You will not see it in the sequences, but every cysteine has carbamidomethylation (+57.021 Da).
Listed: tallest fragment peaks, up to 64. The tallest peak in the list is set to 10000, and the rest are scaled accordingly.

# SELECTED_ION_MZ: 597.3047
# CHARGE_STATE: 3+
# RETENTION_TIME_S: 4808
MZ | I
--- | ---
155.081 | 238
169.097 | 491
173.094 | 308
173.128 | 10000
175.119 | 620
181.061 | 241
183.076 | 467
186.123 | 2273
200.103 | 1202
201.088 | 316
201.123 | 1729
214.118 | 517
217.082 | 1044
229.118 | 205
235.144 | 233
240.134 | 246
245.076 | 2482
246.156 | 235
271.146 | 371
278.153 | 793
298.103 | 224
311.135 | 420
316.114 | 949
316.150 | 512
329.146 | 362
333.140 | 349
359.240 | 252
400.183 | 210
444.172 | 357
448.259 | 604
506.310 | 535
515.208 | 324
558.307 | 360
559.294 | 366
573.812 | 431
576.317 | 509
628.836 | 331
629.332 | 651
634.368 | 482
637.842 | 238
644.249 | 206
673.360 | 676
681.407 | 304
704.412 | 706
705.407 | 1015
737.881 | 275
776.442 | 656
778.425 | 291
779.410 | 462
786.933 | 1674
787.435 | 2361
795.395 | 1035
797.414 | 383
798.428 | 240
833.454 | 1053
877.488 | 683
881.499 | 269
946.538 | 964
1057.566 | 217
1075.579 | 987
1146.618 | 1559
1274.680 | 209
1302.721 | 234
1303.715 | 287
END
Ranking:
1. SLDEAQAEIEKQGLMK [0.99]
Formula: C75H128N20O28S; Matched intensity: 65%; Backbone bonds with an ion: 12 of 15; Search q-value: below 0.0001; Order not fixed by the main ion series: S1-L2, G13-L14, M15-K16
Peak identities: y2 278.153 | y4 448.259 | y5 576.317 | y6 704.412 | y7 833.454 | y8 946.538 | y9 1075.579 | y10 1146.618 | y10^2 573.812 | y11 1274.680 | y11^2 637.842 | y12^2 673.360 | y13^2 737.881 | y14^2 795.395 | b2 201.123 | b3 316.150 | y5-NH3 559.294 | y9-H2O 1057.566 | y11-H2O^2 628.836 | y11-NH3^2 629.332 | a2 173.128 | int EA-H2O 183.076 | int AQ 200.103 | int EA 201.088 | int DE-CO 217.082 | int LD 229.118 | int DE 245.076 | int DEA-H2O 298.103 | int EAQ-H2O 311.135 | int DEA 316.114 | int EAQ 329.146 | int EAQA 400.183 | int DEAQ 444.172
Apparently also in the isolation window: NVGGRPAGSITAAQFLAR [z=3] - y1 175.119 | b2 214.118 | y2 246.156 | y3 359.240 | y4 506.310 | y5 634.368 | y6 705.407 | y7 776.442 | y8 877.488 | y13 1302.721

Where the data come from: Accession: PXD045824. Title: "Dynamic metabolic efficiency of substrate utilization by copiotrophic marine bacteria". The study's record names Alteromonas macleodii and Ruegeria pomeroyi DSS-3. Conditions of this sample: strain: DSS-3; material: cells; medium: glucose + acetate. Protease for the digest: trypsin. MS instrument: Orbitrap Fusion.